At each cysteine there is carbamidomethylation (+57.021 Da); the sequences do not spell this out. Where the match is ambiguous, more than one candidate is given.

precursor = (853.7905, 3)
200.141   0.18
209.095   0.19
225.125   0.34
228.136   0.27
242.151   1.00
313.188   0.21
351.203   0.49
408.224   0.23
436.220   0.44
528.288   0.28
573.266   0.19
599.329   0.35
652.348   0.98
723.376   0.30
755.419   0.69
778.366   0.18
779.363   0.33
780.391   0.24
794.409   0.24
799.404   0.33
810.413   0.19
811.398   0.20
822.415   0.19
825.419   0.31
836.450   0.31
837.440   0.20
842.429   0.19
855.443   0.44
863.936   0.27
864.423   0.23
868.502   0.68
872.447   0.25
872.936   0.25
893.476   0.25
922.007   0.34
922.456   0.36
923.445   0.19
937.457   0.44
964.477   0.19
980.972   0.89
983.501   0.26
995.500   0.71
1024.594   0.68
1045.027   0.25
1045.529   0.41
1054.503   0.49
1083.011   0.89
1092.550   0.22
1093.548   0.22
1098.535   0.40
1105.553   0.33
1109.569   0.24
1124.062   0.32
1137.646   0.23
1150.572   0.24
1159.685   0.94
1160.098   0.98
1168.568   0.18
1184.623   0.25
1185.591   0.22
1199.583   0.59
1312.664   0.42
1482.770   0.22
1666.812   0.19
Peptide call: LQAGTVFVNTYNK[+14.0157]TDVAAPFGGFK
How sure: 80%
Measured neutral mass: 2558.350 Da
Assigned peaks:
ion	m/z
b2	242.151
y6	652.348
y18++	995.500
y3	351.203
y19++ isotope	1045.529
b2-NH3	225.125
y21++	1124.062
b15-NH3++	825.419
y7	723.376
y16-NH3++	863.936
y9	893.476
y16++	872.447
y19++	1045.027
y22-H2O++	1150.572
y11	1109.569
y8	794.409
y4	408.224
y11-NH3 isotope	1093.548
y11-NH3	1092.550
b3	313.188
b15	1666.812

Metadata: Sampled organism(s): Homo sapiens. Conditions of this sample: material: kidney biopsy, formalin-fixed paraffin-embedded; clinical group: focal segmental glomerulosclerosis (children). The protease used was trypsin. Instrument: Q Exactive HF; fragmentation: HCD.